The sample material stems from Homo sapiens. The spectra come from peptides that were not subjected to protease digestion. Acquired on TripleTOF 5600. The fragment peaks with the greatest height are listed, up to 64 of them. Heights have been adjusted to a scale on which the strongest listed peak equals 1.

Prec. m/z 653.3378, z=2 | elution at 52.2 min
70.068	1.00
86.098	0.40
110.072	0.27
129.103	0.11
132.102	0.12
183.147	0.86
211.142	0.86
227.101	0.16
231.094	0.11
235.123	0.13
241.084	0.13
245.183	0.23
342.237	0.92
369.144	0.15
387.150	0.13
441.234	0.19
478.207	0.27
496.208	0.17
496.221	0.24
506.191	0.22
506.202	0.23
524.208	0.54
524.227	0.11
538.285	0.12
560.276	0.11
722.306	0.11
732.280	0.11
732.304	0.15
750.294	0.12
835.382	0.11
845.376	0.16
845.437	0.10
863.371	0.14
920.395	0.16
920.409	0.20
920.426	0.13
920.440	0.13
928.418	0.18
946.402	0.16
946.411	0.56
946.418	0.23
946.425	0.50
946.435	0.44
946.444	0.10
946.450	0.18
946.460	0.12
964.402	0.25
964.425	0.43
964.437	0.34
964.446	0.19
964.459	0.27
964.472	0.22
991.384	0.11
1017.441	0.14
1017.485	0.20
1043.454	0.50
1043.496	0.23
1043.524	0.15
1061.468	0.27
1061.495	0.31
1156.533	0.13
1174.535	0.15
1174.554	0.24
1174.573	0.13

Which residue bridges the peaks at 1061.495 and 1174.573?
That is a gap of 113.078, so it matches leucine or isoleucine (L/I) (residue mass 113.084).

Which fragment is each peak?
y1 132.102, y2 245.183, y3 342.237, b3 387.150, b4 524.208, b6 750.294, b7 863.371, b8 964.437, b9 1061.495, b10 1174.573, b2-H2O 241.084, b3-H2O 369.144, b4-H2O 506.202, b6-H2O 732.304, b7-H2O 845.376, b8-H2O 946.425, b9-H2O 1043.496, a2 231.094, a4 496.208, a6 722.306, a7 835.382, internal PELT 441.234, internal PELTP 538.285, imm. L/I 86.098, imm. H 110.072

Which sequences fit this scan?
EEQHPELTPLL
Reliability: 0.99

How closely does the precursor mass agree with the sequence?
The error is -0.1 ppm, given a calculated m/z of 653.3379.

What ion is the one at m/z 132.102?
The ion at m/z 132.102 is y1, corresponding to the last residue (L), charge 1+.

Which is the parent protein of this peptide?
Interleukin-32 (IL32, P24001), residues 109 to 119.